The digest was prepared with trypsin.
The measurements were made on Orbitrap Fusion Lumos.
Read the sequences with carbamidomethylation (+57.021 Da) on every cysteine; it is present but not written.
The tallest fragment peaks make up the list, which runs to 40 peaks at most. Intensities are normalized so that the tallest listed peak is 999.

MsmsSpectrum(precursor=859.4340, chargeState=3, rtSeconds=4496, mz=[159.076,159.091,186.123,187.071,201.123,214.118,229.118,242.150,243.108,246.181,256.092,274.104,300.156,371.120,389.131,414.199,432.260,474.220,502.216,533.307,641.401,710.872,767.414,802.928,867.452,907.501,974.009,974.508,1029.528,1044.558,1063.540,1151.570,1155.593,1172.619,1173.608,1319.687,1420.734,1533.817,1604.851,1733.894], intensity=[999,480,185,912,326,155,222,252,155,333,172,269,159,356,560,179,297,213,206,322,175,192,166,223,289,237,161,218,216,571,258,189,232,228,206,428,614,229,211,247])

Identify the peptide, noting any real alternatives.
1) DASDLQNVEALTFQHNFLTWVK - 0.99

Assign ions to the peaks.
a2 at 159.076; immonium W at 159.091; int NV-CO at 186.123; b2 at 187.071; int DL-CO at 201.123; int NV at 214.118; int DL at 229.118; int LQ at 242.150; int QN at 243.108; y2 at 246.181; b3-H2O at 256.092; b3 at 274.104; int VEA at 300.156; b4-H2O at 371.120; b4 at 389.131; int NVEA at 414.199; y3 at 432.260; a5 at 474.220; b5 at 502.216; y4 at 533.307; y11 2+ at 710.872; y12 2+ at 767.414; y13 2+ at 802.928; y14 2+ at 867.452; y7 at 907.501; y16 2+ at 974.009; y16 2+ isotope at 974.508; y17-NH3 2+ at 1029.528; y8 at 1044.558; y9-NH3 at 1155.593; y9 at 1172.619; y10 at 1319.687; y11 at 1420.734; y12 at 1533.817; y13 at 1604.851; y14 at 1733.894

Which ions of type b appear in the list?
b2, b3, b4 and b5.

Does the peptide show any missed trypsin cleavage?
Zero.